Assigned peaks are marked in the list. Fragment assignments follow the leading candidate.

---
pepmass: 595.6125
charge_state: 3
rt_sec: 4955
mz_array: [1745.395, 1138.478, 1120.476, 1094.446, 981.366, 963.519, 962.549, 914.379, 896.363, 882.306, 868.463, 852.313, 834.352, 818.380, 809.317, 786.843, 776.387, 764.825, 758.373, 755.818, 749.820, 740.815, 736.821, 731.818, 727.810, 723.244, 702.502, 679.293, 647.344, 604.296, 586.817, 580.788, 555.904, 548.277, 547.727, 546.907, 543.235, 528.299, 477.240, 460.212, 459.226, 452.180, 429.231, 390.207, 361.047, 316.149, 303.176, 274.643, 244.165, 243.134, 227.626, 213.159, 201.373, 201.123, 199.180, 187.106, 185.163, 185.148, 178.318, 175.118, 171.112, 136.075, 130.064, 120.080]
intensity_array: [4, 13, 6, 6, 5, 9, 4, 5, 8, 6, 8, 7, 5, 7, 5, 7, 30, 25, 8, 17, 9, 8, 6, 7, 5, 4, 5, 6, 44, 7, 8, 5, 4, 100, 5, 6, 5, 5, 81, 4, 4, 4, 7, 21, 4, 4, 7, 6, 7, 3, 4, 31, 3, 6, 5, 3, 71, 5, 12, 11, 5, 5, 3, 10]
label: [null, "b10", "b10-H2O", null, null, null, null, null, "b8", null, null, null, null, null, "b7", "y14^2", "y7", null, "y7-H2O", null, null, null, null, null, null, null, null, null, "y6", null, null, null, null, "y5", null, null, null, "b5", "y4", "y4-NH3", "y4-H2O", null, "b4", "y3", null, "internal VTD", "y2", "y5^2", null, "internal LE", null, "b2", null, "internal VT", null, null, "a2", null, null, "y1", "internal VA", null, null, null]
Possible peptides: {"LVTDVLDSLEVASSQR with an iron(III) ion in place of three protons (+52.911 Da) (unlocalised)": "fairly confident"}

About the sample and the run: Organisms in this study: Yarrowia lipolytica and Rhodotorula toruloides. Sample conditions: strain: IFO0880; material: cells; method: label-free data-dependent acquisition, Orbitrap Fusion Lumos. Protein cleavage by trypsin. Acquired with HCD fragmentation.